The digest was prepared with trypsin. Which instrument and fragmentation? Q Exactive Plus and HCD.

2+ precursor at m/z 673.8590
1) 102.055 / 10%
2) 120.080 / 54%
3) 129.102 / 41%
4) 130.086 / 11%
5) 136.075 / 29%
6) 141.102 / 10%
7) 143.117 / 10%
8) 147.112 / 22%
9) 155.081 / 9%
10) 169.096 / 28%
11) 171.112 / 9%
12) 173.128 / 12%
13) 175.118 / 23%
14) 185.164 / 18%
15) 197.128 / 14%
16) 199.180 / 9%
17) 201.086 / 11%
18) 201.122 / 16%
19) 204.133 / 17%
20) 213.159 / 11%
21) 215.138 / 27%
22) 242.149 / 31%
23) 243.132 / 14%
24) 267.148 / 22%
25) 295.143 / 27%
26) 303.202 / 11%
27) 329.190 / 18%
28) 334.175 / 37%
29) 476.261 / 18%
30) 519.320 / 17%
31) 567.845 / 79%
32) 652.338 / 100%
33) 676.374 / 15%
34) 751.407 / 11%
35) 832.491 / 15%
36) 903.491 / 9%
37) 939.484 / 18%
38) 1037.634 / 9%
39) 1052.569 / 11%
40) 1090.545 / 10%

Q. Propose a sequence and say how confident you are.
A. FFLSTVPPEPGR 0.99

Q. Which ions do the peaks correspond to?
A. y1 = 175.12 | y3 = 329.19 | y6 = 652.34 | y7 = 751.41 | y9 = 939.48 | y10 = 1052.57 | b2 = 295.14 | a2 = 267.15 | Imm-E = 102.06 | Imm-F = 120.08

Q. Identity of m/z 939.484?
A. That's y9 at m/z 939.484, in other words the last 9 residues (STVPPEPGR), charge 1+.

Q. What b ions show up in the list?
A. b2.

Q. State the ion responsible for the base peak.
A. m/z 652.338 corresponds to y6, i.e. the last 6 residues (PPEPGR), charge 1+.

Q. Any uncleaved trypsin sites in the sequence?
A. There are none.